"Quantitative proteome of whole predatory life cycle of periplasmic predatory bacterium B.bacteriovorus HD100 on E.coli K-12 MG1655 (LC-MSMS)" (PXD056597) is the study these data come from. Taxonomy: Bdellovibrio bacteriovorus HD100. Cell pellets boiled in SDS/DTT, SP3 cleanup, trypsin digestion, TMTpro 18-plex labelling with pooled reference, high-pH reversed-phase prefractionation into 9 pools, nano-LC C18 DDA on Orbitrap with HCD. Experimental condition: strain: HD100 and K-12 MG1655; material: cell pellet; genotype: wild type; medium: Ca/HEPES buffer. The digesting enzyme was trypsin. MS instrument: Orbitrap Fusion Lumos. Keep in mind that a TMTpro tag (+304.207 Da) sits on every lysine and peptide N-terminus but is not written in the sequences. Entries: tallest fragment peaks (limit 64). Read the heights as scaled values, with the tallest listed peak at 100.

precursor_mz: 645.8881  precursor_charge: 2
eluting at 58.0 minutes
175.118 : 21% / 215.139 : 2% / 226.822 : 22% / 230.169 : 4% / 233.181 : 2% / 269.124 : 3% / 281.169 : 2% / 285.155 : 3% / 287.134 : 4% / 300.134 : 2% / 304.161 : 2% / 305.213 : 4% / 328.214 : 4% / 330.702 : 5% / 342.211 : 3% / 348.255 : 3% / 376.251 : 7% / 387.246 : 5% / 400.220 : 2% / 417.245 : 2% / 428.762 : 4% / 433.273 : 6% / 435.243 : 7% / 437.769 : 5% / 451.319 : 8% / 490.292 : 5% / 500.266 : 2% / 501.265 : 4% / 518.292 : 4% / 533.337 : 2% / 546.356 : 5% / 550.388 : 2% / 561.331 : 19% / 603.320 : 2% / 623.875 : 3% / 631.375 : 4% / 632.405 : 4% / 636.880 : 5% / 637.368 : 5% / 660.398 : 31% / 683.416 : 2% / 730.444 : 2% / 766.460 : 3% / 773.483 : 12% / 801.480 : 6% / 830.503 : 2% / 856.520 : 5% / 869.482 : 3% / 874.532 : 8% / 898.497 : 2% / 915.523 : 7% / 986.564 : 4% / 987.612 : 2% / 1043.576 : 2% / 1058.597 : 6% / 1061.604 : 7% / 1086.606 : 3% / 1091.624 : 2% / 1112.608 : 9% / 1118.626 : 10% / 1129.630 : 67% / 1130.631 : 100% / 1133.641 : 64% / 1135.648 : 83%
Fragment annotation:
- y1, 175.118
- internal NAV, 285.155
- y2-NH3, 287.134
- y2, 304.161
- tag ion, 305.213
- a1, 348.255
- b1, 376.251
- y3-NH3, 400.220
- y3, 417.245
- b2, 490.292
- y4-NH3, 501.265
- y4, 518.292
- a3, 533.337
- b3, 561.331
- y5, 631.375
- a4, 632.405
- p-H2O++, 636.880
- p-NH3++, 637.368
- b4, 660.398
- y6, 730.444
- b5, 773.483
- y7, 801.480
- b6-H2O, 856.520
- b6, 874.532
- y8-NH3, 898.497
- y8, 915.523
- b7, 987.612
Hits:
  ANAVITLER	very strong, 99%
Mass error: -0.9 ppm
Share of listed intensity explained: 28%
Organism: Bdellovibrio bacteriovorus
Stretches of unproven order: none